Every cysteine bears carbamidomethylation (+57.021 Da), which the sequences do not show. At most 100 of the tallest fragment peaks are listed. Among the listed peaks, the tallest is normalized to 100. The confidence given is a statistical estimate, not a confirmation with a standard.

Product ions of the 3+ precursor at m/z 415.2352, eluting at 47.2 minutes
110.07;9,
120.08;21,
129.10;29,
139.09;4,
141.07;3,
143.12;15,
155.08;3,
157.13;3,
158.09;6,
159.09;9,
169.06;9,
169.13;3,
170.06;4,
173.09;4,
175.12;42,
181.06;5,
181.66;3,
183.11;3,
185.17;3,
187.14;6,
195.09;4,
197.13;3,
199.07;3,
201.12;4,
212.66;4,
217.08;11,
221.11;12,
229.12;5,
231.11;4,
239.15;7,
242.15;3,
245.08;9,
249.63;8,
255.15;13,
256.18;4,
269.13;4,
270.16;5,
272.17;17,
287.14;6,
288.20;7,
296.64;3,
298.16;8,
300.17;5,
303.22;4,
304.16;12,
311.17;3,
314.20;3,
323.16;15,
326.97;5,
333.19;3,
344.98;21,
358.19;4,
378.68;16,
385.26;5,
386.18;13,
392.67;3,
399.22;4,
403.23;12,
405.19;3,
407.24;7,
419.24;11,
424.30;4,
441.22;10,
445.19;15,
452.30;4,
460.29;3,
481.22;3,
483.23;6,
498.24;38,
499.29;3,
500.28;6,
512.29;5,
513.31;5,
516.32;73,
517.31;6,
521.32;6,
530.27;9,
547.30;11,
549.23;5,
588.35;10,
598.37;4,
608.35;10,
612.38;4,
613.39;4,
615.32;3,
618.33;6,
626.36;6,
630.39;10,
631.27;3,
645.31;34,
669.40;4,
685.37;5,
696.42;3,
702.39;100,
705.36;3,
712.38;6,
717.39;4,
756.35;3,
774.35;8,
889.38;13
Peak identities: 175.12: y1 | 272.17: y2 | 419.24: y3 | 547.30: y4 | 256.18: b2 | 452.30: b4 | 626.36: b6 | 158.09: y1-NH3 | 255.15: y2-NH3 | 530.27: y4-NH3 | 239.15: b2-NH3 | 120.08: b2-NH3^2 | 521.32: b5-H2O | 608.35: b6-H2O | 424.30: a4 | 598.37: a6
Top hit: VRPVSSAQFPR (prob. 99%)
PTMs: none; Elemental formula: C55H90N18O15; Monoisotopic mass: 1242.6833 Da; Precursor mass error: +0.4 ppm; Matched intensity: 19%; Bonds covered: 7 of 10; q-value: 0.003

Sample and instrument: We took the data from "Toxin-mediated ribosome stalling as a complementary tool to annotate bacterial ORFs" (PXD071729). Organism of origin: Mycobacterium tuberculosis H37Rv. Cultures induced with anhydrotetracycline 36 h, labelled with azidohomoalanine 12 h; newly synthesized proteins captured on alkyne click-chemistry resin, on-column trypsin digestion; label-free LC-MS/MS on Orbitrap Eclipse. Digestion: trypsin. The data come from Orbitrap Eclipse.